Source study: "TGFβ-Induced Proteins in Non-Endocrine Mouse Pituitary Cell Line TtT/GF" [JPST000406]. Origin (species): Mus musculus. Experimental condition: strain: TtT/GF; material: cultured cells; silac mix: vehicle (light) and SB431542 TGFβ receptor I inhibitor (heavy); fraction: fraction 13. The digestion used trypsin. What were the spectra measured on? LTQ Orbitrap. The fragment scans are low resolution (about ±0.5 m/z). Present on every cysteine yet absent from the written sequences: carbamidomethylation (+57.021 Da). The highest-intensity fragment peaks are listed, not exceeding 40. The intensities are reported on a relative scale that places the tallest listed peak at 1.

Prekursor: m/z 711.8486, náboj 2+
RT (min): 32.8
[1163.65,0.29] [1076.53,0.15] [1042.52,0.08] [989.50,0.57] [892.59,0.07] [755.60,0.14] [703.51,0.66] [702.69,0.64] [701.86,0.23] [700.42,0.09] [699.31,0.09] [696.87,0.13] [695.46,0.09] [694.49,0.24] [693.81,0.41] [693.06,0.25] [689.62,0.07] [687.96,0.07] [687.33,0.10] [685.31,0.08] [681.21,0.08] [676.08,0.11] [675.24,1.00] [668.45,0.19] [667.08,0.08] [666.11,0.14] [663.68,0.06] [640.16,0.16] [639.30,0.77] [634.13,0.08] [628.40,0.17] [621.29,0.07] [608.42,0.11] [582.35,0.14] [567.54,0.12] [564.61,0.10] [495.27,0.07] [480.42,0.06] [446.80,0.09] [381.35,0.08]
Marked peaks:
381.35 y_3
480.42 y_4
608.42 y_5
755.60 y_6
892.59 y_7
446.80 y_7++
989.50 y_8
495.27 y_8++
1076.53 y_9
1163.65 y_10
582.35 y_10++
668.45 b_6
1042.52 b_9
702.69 parent-H2O++
What it could be:
* CVSSPHFQVAER(+6) (99%)
Elemental formula: C54[13C]6H93N19O19S
Calculated monoisotopic mass: 1421.6817 Da
Precursor mass error: +0.7 ppm
Matched intensity: 33%
Backbone bonds with an ion: 8 of 11
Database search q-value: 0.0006
Stretches of unproven order: C1-V2, A10-R12